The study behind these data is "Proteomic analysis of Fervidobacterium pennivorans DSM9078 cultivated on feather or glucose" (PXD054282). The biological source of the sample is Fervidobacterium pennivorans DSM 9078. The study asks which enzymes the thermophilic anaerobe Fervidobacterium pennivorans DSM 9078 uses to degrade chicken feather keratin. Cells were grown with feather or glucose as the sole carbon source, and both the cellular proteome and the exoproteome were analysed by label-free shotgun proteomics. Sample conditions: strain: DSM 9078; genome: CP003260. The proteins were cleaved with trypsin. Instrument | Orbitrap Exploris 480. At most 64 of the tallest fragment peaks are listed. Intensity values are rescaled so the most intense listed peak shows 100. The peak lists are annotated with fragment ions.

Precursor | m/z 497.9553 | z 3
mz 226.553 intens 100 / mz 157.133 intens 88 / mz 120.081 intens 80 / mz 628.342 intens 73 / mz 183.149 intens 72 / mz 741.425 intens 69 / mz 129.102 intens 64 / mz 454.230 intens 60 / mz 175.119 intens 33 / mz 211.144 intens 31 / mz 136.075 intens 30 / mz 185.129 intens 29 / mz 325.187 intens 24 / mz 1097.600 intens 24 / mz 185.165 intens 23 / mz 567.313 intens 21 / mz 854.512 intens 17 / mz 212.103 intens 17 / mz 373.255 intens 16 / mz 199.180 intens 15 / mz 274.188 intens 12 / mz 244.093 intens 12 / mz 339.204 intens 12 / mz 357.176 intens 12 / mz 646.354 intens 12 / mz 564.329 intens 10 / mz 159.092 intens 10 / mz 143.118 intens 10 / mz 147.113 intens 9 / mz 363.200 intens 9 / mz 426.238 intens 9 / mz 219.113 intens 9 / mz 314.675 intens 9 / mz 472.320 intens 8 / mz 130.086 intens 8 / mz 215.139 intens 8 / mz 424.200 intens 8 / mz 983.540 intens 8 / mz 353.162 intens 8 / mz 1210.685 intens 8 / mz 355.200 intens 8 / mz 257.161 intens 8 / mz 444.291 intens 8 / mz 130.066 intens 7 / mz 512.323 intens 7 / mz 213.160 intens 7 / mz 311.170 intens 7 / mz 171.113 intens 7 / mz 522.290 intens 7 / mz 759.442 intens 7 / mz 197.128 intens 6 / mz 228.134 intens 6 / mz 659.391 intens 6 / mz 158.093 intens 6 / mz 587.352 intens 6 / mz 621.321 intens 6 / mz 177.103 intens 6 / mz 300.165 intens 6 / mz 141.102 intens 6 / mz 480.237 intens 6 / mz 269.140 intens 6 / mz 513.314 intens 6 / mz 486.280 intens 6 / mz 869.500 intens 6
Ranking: no confident match